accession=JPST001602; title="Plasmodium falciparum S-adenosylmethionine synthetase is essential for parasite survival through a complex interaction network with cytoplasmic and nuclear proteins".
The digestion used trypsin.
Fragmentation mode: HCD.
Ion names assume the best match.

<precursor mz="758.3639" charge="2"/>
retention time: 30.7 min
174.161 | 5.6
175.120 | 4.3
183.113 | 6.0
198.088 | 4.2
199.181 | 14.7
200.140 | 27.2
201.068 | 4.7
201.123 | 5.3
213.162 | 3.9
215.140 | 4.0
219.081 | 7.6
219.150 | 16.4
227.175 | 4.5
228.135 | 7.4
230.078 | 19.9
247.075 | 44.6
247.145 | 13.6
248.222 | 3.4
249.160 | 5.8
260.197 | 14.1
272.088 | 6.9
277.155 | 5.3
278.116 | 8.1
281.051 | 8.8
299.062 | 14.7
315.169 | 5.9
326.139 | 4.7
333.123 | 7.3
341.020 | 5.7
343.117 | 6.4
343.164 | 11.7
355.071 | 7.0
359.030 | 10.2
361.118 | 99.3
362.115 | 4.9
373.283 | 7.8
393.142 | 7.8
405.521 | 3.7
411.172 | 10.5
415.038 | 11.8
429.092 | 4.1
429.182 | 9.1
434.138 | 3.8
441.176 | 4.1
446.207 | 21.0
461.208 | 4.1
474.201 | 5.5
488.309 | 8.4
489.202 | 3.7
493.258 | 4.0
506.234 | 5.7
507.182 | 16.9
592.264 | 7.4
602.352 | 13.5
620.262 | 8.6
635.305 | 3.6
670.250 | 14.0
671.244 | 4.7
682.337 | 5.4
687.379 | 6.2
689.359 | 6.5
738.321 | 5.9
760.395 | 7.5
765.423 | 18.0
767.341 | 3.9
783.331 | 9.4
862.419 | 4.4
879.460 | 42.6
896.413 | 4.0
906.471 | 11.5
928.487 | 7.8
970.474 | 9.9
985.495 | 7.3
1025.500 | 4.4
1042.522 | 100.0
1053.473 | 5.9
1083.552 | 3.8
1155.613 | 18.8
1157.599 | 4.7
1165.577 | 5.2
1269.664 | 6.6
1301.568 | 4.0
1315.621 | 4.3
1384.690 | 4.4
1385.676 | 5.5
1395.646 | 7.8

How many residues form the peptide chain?
12 residues in total.

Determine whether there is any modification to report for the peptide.
No modifications to list.

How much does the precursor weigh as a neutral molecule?
The calculation (m/z − 1.00728) × 2 returns 1514.713 Da.

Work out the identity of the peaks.
y2 +IK 260.197
y3 +I 373.283
y4 +D 488.309
y5 +N 602.352
y6 +Y 765.423
y7 +N 879.460
y8 +Y 1042.522
y9 +I 1155.613
y11 +DN 1384.690
b2 +MD 247.075
b3 +N 361.118
b4 +I 474.201
y8-NH3 1025.500
a2 219.081
a3 333.123
a4 446.207
internal II-CO 199.181
internal NI-CO 200.140
internal II 227.175
internal NI 228.135
internal DN 230.078
internal IY-CO 249.160
internal IY 277.155
internal YN 278.116
internal DNI 343.164
internal YND 393.142
internal YNY 441.176
internal NYND 507.182

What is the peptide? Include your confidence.
1. MDNIYNYNDIIK (prob. 0.99)